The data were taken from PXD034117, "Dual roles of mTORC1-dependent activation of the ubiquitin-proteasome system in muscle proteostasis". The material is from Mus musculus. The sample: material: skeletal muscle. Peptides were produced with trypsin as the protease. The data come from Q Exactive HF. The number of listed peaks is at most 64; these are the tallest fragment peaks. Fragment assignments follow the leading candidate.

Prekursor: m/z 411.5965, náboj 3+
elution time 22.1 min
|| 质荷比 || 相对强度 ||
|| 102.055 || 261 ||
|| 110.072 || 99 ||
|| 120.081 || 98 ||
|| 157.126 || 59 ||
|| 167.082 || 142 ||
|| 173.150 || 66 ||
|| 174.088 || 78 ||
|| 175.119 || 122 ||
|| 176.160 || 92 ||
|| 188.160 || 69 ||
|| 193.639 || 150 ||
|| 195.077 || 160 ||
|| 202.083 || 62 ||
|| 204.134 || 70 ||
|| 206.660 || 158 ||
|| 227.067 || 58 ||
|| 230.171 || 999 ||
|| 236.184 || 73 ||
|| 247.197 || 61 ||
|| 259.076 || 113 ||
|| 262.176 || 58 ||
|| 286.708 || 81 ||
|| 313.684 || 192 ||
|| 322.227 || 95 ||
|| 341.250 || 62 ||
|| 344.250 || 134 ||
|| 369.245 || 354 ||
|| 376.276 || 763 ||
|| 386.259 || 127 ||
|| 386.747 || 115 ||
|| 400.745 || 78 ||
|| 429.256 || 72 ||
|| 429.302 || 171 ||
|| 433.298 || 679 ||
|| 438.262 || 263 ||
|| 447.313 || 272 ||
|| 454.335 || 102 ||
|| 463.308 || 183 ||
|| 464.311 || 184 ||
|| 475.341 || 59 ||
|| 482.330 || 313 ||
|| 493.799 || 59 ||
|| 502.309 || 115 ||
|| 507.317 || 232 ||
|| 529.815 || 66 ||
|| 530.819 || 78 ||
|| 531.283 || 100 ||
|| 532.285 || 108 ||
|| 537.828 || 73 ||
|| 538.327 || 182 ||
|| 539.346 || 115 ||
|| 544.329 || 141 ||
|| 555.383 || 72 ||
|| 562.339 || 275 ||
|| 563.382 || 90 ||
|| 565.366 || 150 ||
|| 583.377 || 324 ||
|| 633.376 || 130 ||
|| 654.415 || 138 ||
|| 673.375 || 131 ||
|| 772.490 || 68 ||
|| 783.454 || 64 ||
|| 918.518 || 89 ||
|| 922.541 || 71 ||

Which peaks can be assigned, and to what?
mz,ion
376.276,y1
433.298,y2
562.339,y3
633.376,y4
193.639,b1^2
400.745,b5^2
429.256,b6^2
544.329,y3-H2O
482.330,b2-NH3
583.377,b3-NH3
654.415,b4-NH3
783.454,b5-NH3
102.055,imm(E)
230.171,tag ion

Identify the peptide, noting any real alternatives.
* [TMT6plex]-RLTAEGK[TMT6plex] (near certain, 99%)

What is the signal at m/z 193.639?
m/z 193.639 is identified as b1^2, representing the first residue (R), charge 2+.